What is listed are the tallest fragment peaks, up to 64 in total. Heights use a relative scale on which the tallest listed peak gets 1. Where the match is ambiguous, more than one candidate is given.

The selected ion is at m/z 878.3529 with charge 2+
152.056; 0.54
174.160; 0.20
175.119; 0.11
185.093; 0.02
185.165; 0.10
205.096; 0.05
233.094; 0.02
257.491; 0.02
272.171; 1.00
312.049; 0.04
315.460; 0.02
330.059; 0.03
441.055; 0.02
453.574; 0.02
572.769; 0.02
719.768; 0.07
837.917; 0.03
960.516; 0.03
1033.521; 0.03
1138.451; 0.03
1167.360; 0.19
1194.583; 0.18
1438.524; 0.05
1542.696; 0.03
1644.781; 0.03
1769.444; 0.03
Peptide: FGLPSDDDDEYDDPR
Conf.: 0.90
Modified residues: none
Error: +0.3 ppm
Bonds covered: 4 of 14
From protein: Hyaluronan/mRNA-binding protein domain-containing protein (vig-1, H2KYR1)
Location: 13-27
Protein's organism: Caenorhabditis elegans
Neutral mass: 1754.691 Da
Residues whose order the peaks leave open: F1-G2, P4-D13
Fragment ions: 175.119 -> y1, 272.171 -> y2, 1438.524 -> y12, 719.768 -> y12^2+, 205.096 -> b2, 185.093 -> internal-PS

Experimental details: Derived from Caenorhabditis elegans. Enzyme: trypsin. Acquired on Q Exactive. Multiply charged fragments may be listed at their singly charged m/z, since the data were charge-deconvoluted.